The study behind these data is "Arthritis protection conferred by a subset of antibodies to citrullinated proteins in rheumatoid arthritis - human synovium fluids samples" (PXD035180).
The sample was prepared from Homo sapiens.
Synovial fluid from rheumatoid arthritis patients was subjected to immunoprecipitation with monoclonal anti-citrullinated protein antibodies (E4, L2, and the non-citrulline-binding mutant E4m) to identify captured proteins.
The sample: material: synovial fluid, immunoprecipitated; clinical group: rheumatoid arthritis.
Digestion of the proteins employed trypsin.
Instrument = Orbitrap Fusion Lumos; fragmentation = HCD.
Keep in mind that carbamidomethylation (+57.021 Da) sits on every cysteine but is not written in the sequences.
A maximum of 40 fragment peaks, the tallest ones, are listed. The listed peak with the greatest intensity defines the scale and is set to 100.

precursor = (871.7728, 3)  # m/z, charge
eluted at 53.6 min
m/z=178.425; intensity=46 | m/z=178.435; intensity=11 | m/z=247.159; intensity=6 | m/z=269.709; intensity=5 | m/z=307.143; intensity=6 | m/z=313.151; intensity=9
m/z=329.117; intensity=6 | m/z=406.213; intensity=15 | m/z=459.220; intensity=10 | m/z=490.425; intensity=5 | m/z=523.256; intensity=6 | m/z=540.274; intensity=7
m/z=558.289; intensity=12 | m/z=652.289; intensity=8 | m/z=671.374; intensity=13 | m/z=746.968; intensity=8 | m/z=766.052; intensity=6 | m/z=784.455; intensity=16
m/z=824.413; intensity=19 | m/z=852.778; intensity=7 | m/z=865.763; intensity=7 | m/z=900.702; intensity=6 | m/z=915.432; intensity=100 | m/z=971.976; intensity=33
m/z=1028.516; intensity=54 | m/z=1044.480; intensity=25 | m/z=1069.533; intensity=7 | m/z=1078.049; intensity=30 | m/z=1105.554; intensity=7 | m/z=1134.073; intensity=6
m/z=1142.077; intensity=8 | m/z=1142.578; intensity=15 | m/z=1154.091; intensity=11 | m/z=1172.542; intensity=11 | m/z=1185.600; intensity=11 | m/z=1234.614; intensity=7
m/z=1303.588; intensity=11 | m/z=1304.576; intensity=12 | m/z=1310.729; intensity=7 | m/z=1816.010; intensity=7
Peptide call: AATSQVLLPSKDVMQGTDEHVVCK (confidence 90%)
Theoretical neutral mass: 2612.2938 Da; Mass error: +1.1 ppm; Matched intensity: 75%; Bonds covered: 12 of 23; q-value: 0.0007; Species: Homo sapiens; Neutral mass: 2612.297 Da; Stretches of unproven order: P9-V13, G16-V21, C23-K24
Fragment assignments: y(16)++ (915.432), y(18)++ (1028.516), y(17)++ (971.976), y(19)++ (1078.049), y(9)+ (1044.480), y(22)+++ (824.413), b(8)+ (784.455), y(20)++ M+1 (1142.578), y(3)+ (406.213), b(7)+ (671.374), b(6)+ (558.289), y(11)+ (1303.588), b(22)++ (1154.091), y(21)++ (1185.600), y(10)+ (1172.542), b(5)+ (459.220), b(4)-H2O+ (313.151), y(11)++ (652.289), y(20)++ (1142.077), b(13)+ (1310.729), precursor-H2O+++ (865.763), y(19)-NH3++ (1069.533), b(6)-H2O+ (540.274), y(2)+ (307.143)